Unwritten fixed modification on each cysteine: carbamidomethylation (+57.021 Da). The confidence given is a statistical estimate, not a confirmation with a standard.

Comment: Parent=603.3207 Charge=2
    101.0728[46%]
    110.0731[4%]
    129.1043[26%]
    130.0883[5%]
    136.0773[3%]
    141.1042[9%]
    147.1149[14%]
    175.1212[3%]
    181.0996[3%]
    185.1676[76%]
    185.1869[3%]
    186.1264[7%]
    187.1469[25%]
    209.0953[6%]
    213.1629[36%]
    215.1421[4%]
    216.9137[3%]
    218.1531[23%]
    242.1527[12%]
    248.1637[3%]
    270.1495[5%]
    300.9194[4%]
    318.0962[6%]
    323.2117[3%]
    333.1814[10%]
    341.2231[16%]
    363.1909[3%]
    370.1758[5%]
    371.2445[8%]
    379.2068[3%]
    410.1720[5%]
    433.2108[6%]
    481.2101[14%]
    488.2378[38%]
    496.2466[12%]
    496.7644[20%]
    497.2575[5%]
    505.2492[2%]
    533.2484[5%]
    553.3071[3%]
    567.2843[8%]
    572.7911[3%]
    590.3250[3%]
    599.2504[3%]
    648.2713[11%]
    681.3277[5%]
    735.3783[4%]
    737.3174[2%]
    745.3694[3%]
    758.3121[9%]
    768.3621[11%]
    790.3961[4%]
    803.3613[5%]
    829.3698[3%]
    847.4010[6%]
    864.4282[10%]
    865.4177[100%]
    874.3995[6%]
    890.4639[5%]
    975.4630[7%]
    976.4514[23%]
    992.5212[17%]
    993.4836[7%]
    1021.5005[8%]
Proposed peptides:
#1 VIQPSNAYDAK (99%)
Modifications: none | Chemical formula: C53H84N14O18 | Mass error: +15.0 ppm | Explained intensity: 68% | Precursor neutral mass: 1204.627 Da
Fragment ions: 147.1149 -> y1; 218.1531 -> y2; 333.1814 -> y3; 496.2466 -> y4; 567.2843 -> y5; 681.3277 -> y6; 768.3621 -> y7; 865.4177 -> y8; 433.2108 -> y8++; 993.4836 -> y9; 213.1629 -> b2; 341.2231 -> b3; 129.1043 -> y1-H2O; 130.0883 -> y1-NH3; 847.4010 -> y8-H2O; 975.4630 -> y9-H2O; 976.4514 -> y9-NH3; 488.2378 -> y9-H2O++; 323.2117 -> b3-H2O; 185.1676 -> a2; 242.1527 -> int(IQ); 370.1758 -> int(PSNA); 648.2713 -> int(PSNAYD); 101.0728 -> imm(Q); 136.0773 -> imm(Y)
Likely co-fragmented peptide: TIKENIEMTK (2+), giving 215.1421 -> b2; 248.1637 -> y2; 379.2068 -> y3; 735.3783 -> y6; 864.4282 -> y7; 992.5212 -> y8

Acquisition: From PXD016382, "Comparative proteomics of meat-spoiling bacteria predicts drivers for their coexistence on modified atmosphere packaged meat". The sample: material: bacterial cells; medium: meat simulation medium; time: exponential growth phase. Digestion enzyme: trypsin. Instrument = Q Exactive HF-X; fragmentation = HCD.